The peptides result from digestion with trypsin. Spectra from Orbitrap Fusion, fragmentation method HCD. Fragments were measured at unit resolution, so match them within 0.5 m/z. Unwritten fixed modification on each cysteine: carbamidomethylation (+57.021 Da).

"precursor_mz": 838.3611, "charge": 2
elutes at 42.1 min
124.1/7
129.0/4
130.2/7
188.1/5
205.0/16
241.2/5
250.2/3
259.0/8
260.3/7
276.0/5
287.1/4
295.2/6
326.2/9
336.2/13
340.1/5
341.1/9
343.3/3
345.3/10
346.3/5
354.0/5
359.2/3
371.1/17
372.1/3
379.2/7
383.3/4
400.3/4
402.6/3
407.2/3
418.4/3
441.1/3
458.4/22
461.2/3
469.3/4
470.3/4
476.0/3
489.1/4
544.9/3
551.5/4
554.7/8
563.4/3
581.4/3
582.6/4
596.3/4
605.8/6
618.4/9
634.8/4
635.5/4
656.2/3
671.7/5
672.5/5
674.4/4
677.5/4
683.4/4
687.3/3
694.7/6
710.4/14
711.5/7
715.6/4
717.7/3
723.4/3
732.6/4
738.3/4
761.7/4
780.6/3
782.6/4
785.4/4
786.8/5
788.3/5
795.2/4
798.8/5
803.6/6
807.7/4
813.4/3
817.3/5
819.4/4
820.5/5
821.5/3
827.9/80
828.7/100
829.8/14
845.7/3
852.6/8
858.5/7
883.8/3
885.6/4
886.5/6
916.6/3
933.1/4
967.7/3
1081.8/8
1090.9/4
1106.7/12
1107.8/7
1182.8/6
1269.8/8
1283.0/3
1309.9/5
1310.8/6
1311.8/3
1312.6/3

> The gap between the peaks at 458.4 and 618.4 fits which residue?
Difference 160.0, in line with cysteine (C) with carbamidomethylation (residue mass 160.0).

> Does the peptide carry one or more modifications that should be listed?
Yes, record oxidation on M2.

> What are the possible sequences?
GM[Oxidation]MASTNDAYCPTLK (0.98)

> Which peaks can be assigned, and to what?
130.2 -> y1-NH3; 205.0 -> b2; 260.3 -> y2; 336.2 -> b3; 343.3 -> y3-H2O; 379.2 -> a4; 407.2 -> b4; 458.4 -> y4; 618.4 -> y5; 852.6 -> y7; 967.7 -> y8; 1269.8 -> y11

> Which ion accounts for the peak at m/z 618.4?
It is y5 at m/z 618.4: the last 5 residues (CPTLK), charge 1+.